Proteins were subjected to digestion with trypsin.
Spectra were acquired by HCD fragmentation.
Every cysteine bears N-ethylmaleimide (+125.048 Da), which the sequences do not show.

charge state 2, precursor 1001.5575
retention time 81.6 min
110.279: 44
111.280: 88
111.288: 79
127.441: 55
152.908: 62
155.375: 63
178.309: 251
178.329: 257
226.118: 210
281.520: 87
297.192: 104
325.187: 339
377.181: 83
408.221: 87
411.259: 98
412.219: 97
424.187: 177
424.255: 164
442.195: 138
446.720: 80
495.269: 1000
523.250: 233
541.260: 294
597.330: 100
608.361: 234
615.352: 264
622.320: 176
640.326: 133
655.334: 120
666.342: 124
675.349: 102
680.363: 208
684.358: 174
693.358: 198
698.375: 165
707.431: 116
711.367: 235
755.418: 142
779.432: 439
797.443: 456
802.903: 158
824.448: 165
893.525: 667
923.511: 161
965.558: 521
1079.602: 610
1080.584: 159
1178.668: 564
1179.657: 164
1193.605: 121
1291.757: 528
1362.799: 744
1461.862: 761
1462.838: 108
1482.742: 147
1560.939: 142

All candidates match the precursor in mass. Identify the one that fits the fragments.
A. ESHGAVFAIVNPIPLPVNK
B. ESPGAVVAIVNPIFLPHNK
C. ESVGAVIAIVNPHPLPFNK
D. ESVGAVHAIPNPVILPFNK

The answer is B.

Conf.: near certain
Interpreted peaks: internal-PGA at 226.12, internal-NPI at 325.19, b5-H2O at 424.19, internal-IVNP at 424.26, b5 at 442.20, y4 at 495.27, b6-H2O at 523.25, b6 at 541.26, y5 at 608.36, b7-H2O at 622.32, b7 at 640.33, b8-H2O at 693.36, b8 at 711.37, y6 at 755.42, b9 at 824.45, y17²⁺ at 893.53, b10 at 923.51, y8 at 965.56, y9 at 1079.60, y10 at 1178.67, y11 at 1291.76, y12 at 1362.80, y13 at 1461.86, y14 at 1560.94